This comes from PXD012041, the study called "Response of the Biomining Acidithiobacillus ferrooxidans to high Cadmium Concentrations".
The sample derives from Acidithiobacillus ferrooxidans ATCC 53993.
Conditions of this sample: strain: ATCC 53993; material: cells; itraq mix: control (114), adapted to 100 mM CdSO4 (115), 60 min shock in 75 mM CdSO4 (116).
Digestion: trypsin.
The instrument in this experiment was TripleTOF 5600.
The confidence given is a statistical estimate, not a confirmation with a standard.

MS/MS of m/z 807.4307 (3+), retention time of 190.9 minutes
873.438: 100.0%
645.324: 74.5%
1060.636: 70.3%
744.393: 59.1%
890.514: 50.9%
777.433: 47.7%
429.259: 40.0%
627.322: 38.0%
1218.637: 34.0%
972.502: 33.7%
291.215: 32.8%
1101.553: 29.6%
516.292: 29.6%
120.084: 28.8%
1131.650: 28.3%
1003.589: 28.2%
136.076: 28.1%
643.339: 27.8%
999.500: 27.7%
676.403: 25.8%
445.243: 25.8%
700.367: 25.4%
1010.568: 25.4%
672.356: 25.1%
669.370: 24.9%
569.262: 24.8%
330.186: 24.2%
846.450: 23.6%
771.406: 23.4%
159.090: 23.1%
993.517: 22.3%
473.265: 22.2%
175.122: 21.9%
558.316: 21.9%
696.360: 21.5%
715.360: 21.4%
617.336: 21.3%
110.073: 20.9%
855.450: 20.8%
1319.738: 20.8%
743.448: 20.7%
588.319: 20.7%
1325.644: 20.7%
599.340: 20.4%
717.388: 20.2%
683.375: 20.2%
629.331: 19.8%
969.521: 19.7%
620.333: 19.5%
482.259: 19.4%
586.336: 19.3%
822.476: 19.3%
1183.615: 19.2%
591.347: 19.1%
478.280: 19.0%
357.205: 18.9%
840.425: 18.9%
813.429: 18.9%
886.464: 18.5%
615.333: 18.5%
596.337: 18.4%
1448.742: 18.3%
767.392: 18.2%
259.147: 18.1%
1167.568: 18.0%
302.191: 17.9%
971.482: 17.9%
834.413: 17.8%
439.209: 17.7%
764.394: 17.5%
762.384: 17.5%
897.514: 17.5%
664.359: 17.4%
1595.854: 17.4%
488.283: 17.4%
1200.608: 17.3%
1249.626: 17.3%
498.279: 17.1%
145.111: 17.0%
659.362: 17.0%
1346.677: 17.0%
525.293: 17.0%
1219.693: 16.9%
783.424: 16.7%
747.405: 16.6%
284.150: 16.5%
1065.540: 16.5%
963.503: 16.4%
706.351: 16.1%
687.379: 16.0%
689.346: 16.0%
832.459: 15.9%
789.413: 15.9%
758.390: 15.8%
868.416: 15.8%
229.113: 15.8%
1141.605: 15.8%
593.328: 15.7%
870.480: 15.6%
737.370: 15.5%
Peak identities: 873.438: b8, 645.324: b6, 1060.636: y10, 744.393: b7, 890.514: y8, 777.433: y7, 429.259: b4, 627.322: b6-H2O, 972.502: b9, 1101.553: b10, 516.292: b5, 1131.650: y11, 1003.589: y9, 676.403: y6, 330.186: b3, 473.265: y4-NH3, 175.122: y1, 617.336: a6, 855.450: b8-H2O, 1319.738: y13, 259.147: b2, 302.191: a3, 498.279: b5-H2O, 659.362: y6-NH3
Match: (+144.10)-GGAVSEVEVETSAGIITSVITTR
Conf.: 0.99
Molecular formula: C100[13C]3H178N27[15N]O38
Mass error: -9.3 ppm
Matched intensity: 36%
Backbone bonds with an ion: 16 of 22
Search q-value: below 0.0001
From protein: Transporter (DN052_00690, A0A2W1K564)
Order not fixed by the main ion series: G1-G2, T11-S12, S18-T22